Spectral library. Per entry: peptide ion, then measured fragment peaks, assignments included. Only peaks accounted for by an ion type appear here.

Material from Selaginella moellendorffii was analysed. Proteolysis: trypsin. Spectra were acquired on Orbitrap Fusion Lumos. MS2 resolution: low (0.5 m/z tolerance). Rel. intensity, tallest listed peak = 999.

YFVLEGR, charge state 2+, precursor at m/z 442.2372
m=283.2 i=326 "a2"
m=311.2 i=472 "b2"
m=361.3 i=87 "y3"
m=410.2 i=297 "b3"
m=433.6 i=303 "p-H2O 2+"
m=474.4 i=354 "y4"
m=475.5 i=77 "y4 isotope"
m=573.5 i=999 "y5"
m=574.5 i=305 "y5 isotope"
Confidence: 0.90

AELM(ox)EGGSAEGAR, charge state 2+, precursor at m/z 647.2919
m=432.4 i=180 "y4"
m=547.5 i=999 "y11 2+"
m=590.5 i=365 "y6 or b5"
m=704.4 i=375 "y8 or b7"
m=833.6 i=352 "y9"
m=963.6 i=210 "y10-NH3 or a10"
m=1119.7 i=189 "b12"
Confidence: 0.99

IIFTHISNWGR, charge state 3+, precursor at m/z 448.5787
m=199.2 i=52 "a2"
m=227.2 i=45 "b2"
m=486.0 i=24 "y8 2+"
m=559.6 i=999 "y9 2+"
m=616.1 i=94 "y10 2+"
m=619.5 i=13 "y5"
Confidence: 0.99

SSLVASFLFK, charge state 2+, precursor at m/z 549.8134
m=270.3 i=195 "b3-H2O"
m=288.3 i=162 "b3"
m=294.3 i=93 "y2"
m=359.4 i=163 "a4"
m=387.3 i=328 "b4"
m=440.3 i=101 "b5-H2O"
m=458.3 i=238 "b5"
m=463.1 i=370 "y8 2+"
m=540.8 i=848 "p-H2O 2+"
m=641.5 i=475 "y5"
m=642.6 i=58 "y5 isotope"
m=674.4 i=93 "b7-H2O"
m=712.6 i=999 "y6"
m=713.5 i=365 "y6 isotope"
m=811.6 i=797 "y7"
m=812.7 i=511 "y7 isotope"
m=924.8 i=295 "y8"
m=925.7 i=125 "y8 isotope"
m=952.7 i=166 "b9"
Confidence: 0.99